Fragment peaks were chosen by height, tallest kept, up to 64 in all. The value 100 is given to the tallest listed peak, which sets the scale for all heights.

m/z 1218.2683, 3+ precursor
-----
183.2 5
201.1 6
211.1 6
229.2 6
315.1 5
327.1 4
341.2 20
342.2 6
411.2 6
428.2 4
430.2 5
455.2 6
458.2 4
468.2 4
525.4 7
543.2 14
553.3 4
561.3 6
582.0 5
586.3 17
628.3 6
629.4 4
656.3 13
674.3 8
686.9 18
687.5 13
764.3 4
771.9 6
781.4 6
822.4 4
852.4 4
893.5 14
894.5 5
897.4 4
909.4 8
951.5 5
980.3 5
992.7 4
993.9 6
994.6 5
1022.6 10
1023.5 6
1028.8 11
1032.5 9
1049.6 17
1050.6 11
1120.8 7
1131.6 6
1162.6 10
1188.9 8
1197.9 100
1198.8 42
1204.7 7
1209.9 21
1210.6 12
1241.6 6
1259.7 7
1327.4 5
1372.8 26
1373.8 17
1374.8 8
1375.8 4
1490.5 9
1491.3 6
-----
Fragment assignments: 341.2 y3 +PPK, 455.2 y4 +N, 893.5 y8, 992.7 y9 +V, 1049.6 y10 +G, 525.4 y10^2, 1162.6 y11 +L, 1372.8 y13 +PL, 686.9 y13^2, 771.9 y15^2 +GL, 980.3 y19^2, 1028.8 y20^2 +P, 1120.8 y22^2 +PS, 1197.9 y24^2 +PG, 1327.4 y26^2 +MQ, 1490.5 y29^2 +PND, 229.2 b2 +DL, 561.3 b6, 674.3 b7 +L, 1131.6 b11, 1259.7 b12 +Q, 1032.5 y10-NH3, 211.1 b2-H2O, 543.2 b6-H2O, 656.3 b7-H2O, 1241.6 b12-H2O, 201.1 a2, 894.5 y8 13C, 1050.6 y10 13C, 1373.8 y13 13C
Ranked matches:
#1 DLMGGSLPNDMQPGPSPESEAGLPLLGVGMIHNPPK - 90%
Formula: C158H254N42O51S3
Monoisotopic mass: 3651.7735 Da
Precursor mass error: +2.6 ppm
Backbone bonds with an ion: 17 of 35
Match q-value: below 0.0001
From protein: Sal-like protein 4 (Sall4, Q8BX22)
Protein's organism: Mus musculus
Observed mass: 3651.783 Da
Residues the ladder does not order: D1-L2, M3-S6, P8-D10, P13-G14, P15-S16, E18-A21, G22-L23, P24-L25, G29-H32, P34-K36

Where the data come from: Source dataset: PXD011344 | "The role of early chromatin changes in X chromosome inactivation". Species: Mus musculus. Conditions of this sample: strain: TX1072 female embryonic stem cell line or derived clone; material: embryonic stem cell nuclear extract; extract: anti-FLAG immunoprecipitation, on-bead digest. The peptides result from digestion with trypsin. Acquired on Orbitrap Fusion with HCD. MS2 resolution: low (0.5 m/z tolerance).